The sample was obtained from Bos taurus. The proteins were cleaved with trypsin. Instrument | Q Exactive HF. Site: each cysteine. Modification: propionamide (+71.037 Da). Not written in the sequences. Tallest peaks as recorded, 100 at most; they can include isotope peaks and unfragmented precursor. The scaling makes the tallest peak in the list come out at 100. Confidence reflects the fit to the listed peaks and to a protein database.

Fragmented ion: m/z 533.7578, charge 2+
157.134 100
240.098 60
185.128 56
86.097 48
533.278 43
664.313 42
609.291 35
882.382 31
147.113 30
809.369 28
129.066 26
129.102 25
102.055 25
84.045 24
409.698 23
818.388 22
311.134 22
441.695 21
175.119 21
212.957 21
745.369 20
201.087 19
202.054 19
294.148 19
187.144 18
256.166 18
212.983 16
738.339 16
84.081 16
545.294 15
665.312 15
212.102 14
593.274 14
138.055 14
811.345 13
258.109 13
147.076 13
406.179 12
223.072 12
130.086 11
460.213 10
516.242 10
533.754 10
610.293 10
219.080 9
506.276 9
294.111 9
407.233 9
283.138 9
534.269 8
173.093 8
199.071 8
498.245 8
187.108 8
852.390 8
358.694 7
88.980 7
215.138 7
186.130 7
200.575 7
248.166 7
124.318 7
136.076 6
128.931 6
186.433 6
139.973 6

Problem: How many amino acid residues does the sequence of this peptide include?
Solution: Its length is 10 residues.

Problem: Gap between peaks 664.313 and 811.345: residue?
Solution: Observed 147.032, residue mass 147.035, matched to methionine (M) with oxidation.

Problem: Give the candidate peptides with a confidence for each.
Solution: ALAM(+15.99)AESTEK
Confidence: firm

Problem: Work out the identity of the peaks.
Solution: a2+ at 157.134, b2+ at 185.128, imm L/I at 86.097, y6+ at 664.313, y8+ at 882.382, y1+ at 147.113, y1-H2O+ at 129.102, imm E at 102.055, imm E-H2O at 84.045, y8-CH4SO++ at 409.698, y8-CH4SO+ at 818.388, y8++ at 441.695, b3+ at 256.166, imm K-NH3 at 84.081, y6+ iso1 at 665.312, y5+ at 593.274, y7+ at 811.345, y7++ at 406.179, y1-NH3+ at 130.086, parent++ at 533.754, y9++ at 498.245, b2+ iso1 at 186.130